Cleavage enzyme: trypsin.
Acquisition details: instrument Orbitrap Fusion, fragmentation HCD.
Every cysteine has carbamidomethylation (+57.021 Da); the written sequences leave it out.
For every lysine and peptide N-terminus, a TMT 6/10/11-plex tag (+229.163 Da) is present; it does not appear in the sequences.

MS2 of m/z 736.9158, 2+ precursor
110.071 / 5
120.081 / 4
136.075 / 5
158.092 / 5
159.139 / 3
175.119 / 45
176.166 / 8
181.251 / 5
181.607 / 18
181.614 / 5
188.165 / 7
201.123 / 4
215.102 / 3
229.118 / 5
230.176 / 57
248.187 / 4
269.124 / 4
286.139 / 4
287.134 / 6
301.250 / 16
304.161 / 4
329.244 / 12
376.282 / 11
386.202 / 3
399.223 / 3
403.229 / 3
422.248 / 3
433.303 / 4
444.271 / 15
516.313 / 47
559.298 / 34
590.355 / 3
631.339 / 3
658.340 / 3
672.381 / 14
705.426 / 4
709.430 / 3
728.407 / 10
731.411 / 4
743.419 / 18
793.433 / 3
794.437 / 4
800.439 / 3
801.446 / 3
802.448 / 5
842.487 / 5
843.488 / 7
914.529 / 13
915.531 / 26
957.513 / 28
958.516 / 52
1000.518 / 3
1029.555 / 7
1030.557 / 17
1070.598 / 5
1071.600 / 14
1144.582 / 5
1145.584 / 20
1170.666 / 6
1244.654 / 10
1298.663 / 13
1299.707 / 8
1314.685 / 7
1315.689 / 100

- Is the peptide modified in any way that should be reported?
  No reportable modification.

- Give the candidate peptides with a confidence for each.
  VDDLAVDLVER 99%

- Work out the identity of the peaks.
  y1-NH3+ = 158.092, y1+ = 175.119, int(AVD) = 286.139, y2-NH3+ = 287.134, a1+ = 301.250, y2+ = 304.161, b1+ = 329.244, y3-NH3+ = 386.202, int(DLAV) = 399.223, y3+ = 403.229, b2+ = 444.271, y4+ = 516.313, b3+ = 559.298, y5+ = 631.339, b4+ = 672.381, precursor-NH3++ = 728.407, b5+ = 743.419, y7+ = 801.446, b6+ = 842.487, y8+ = 914.529, b7+ = 957.513, y9+ = 1029.555, b8+ = 1070.598, y10+ = 1144.582

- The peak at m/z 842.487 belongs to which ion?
  m/z 842.487 is assigned as b6+, that is, the first 6 residues (VDDLAV), charge 1+.

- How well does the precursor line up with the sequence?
  Theoretical m/z = 736.9115, thus error = +5.8 ppm.

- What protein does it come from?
  Formate acetyltransferase 1 (pflB, P09373), residues 574 to 584.

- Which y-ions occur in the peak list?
  y1, y2, y3, y4, y5, y7, y8, y9 and y10.